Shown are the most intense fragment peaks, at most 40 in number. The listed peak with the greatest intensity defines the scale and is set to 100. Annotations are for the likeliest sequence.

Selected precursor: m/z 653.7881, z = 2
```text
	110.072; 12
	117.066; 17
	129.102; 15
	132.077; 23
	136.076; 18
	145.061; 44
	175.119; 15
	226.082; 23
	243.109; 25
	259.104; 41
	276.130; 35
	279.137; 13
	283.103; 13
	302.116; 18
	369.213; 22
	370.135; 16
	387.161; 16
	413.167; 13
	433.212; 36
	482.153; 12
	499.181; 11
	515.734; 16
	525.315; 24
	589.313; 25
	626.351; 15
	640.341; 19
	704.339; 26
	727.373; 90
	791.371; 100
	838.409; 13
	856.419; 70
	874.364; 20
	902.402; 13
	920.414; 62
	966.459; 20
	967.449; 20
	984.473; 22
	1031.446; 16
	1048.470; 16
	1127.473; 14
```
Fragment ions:
ion	m/z
y2 +M(+15.99)L	279.137
y4 +PG	433.212
y5 +R	589.313
y6 +D	704.339
y7 +S	791.371
y8 +E	920.414
y9 +Q	1048.470
b2 +SG	145.061
b3 +N	259.104
b4 +Q	387.161
b8	874.364
y4-CH4SO	369.213
y5-CH4SO	525.315
y6-CH4SO	640.341
y7-CH4SO	727.373
y8-CH4SO	856.419
y8-H2O	902.402
y9-CH4SO	984.473
y9-NH3	1031.446
y9-H2O++	515.734
b4-NH3	370.135
b5-NH3	499.181
a2	117.066
internal NQ	243.109
internal PGM(+15.99)	302.116
Peptide call: SGNQESDRPGM(+15.99)L, probability 0.99
Mods: oxidation on M11; Formula: C50H83N17O22S; Theoretical neutral mass: 1305.5619 Da; Matched intensity: 75%; Bond coverage: 8 of 11; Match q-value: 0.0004; Residues whose order the peaks leave open: S1-G2, P9-G10, M11-L12

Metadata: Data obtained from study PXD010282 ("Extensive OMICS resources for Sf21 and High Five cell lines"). Organisms in this study: Spodoptera frugiperda and Trichoplusia ni. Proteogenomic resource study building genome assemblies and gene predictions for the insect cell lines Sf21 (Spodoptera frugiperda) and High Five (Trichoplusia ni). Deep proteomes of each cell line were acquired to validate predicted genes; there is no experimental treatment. Conditions of this sample: strain: Sf21; material: cells; extract: tryptic peptides, high pH reversed-phase prefractionated; method: MaxQuant Andromeda peak list, HCD FTMS. Digestion was done with trypsin. The software merged each recognised isotope cluster into one peak at charge 1.